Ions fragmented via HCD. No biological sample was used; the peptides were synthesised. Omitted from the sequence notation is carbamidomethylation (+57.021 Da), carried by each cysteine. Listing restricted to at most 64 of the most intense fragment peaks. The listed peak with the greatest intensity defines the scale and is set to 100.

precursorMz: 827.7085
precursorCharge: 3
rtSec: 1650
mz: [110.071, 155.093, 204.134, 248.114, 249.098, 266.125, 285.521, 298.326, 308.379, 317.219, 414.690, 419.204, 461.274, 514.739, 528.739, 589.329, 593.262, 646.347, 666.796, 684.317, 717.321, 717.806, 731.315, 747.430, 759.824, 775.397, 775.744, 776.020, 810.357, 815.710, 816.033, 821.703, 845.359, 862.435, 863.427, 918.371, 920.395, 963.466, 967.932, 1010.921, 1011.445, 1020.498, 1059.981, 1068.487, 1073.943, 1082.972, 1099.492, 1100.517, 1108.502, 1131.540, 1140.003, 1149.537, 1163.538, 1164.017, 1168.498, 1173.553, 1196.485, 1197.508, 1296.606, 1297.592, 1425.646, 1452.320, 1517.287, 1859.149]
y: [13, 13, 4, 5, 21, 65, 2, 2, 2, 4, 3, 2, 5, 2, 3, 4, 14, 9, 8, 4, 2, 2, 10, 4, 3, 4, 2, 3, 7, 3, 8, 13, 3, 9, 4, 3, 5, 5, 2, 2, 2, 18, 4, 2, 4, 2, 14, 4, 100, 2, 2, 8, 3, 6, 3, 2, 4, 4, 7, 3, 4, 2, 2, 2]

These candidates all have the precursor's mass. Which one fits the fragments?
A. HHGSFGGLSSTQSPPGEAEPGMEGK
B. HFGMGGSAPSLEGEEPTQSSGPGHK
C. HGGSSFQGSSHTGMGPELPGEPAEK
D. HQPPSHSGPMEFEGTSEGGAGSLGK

D fits best. Matched ions (b and y): 2 for A, 1 for B, 1 for C and 28 for D.

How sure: 99%
Peak identities: H immonium at 110.071 | y2 at 204.134 | b2-H2O at 248.114 | b2-NH3 at 249.098 | b2 at 266.125 | y3 at 317.219 | b8(2+) at 414.690 | int. PPSH at 419.204 | y5 at 461.274 | b10(2+) at 528.739 | y7 at 589.329 | b11(2+) at 593.262 | y8 at 646.347 | b12(2+) at 666.796 | b6 at 684.317 | b13(2+) at 731.315 | b14(2+) at 759.824 | y9 at 775.397 | b15(2+) at 810.357 | precursor-H2O(3+) at 821.703 | b16-NH3(2+) at 845.359 | y10 at 862.435 | b17(2+) at 918.371 | y11 at 963.466 | y20(2+) at 967.932 | b20(2+) at 1010.921 | y21(2+) at 1011.445 | y12 at 1020.498 | y22(2+) at 1059.981 | b22-H2O(2+) at 1073.943 | b22(2+) at 1082.972 | y23-H2O(2+) at 1099.492 | y23(2+) at 1108.502 | y13-H2O at 1131.540 | y13 at 1149.537 | y24-H2O(2+) at 1163.538 | y24-NH3(2+) at 1164.017 | b11-NH3 at 1168.498 | y14 at 1296.606 | y15 at 1425.646